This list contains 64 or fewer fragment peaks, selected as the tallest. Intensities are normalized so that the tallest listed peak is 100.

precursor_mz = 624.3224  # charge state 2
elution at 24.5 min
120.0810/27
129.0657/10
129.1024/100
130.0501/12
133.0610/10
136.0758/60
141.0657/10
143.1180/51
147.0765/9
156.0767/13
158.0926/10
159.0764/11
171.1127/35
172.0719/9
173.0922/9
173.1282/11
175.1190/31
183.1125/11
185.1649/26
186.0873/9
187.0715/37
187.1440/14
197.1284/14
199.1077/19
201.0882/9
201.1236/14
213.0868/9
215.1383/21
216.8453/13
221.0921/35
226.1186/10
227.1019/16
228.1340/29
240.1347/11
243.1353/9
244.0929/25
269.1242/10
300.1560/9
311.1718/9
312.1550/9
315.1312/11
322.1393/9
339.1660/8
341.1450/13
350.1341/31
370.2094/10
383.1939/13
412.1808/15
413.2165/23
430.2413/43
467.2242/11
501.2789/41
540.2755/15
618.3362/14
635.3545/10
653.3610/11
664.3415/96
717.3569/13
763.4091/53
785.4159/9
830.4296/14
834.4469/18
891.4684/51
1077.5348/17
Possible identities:
- GLGEGAVYAPTGR (confidence 0.99)
Formula: C54H86N16O18
Monoisotopic mass: 1246.6306 Da
Matched intensity: 53%
Cleavages seen: 9 of 12
Observed mass: 1246.630 Da
Order not shown by the fragments: G1-L2, P10-G12
Peak identities: 129.0657 (internal-GA), 136.0758 (immonium Y), 141.0657 (internal-TG-H2O), 143.1180 (a2+), 158.0926 (y1-NH3+), 159.0764 (internal-TG), 171.1127 (b2+), 175.1190 (y1+), 187.0715 (internal-GE), 199.1077 (internal-PT), 228.1340 (b3+), 244.0929 (internal-GEG), 300.1560 (internal-LGE), 315.1312 (internal-GEGA), 339.1660 (b4-H2O+), 413.2165 (y4-NH3+), 430.2413 (y4+), 467.2242 (b6-H2O+), 501.2789 (y5+), 664.3415 (y6+), 763.4091 (y7+), 834.4469 (y8+), 891.4684 (y9+), 1077.5348 (y11+)

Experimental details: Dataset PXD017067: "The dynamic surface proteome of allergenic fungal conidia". The sample: organism: Alternaria alternata; material: resting conidia. Proteolysis: trypsin. Spectra were acquired on Q Exactive.